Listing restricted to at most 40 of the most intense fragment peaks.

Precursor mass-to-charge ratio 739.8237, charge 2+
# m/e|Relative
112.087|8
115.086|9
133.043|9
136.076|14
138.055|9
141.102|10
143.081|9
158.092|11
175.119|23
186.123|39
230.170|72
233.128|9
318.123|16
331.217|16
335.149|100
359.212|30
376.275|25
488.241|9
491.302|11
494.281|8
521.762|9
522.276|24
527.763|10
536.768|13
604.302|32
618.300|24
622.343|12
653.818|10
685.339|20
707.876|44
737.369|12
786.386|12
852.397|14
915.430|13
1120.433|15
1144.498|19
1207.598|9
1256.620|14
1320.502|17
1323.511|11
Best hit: [+229.1629]-EYYTENDC[+57.0215]R
Certainty: near certain
Modifications: a TMT 6/10/11-plex tag on the N-terminus and carbamidomethylation on C8
Matched intensity: 53%
Order not fixed by the main ion series: N6-D7
Matched peaks:
m/z 112.087: R-NH3 immonium
m/z 133.043: C(cam) immonium
m/z 136.076: Y immonium
m/z 158.092: y1-NH3
m/z 175.119: y1
m/z 230.170: intact tag
m/z 318.123: y2-NH3
m/z 331.217: a1
m/z 335.149: y2
m/z 359.212: b1
m/z 494.281: a2
m/z 522.276: b2
m/z 685.339: b3
m/z 786.386: b4
m/z 915.430: b5
m/z 1120.433: y8
m/z 1144.498: b7

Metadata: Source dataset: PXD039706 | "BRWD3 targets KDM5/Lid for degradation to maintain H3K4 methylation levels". The specimen is from Drosophila melanogaster. The sample: material: embryos; time: 18-24 h after egg laying; extract: anti-HA immunoprecipitation; mixed conditions: BRWD3-HA IP and Oregon-R control IP, 3 replicates each. The digesting enzyme was trypsin. How were the spectra acquired? On Orbitrap Fusion, using HCD.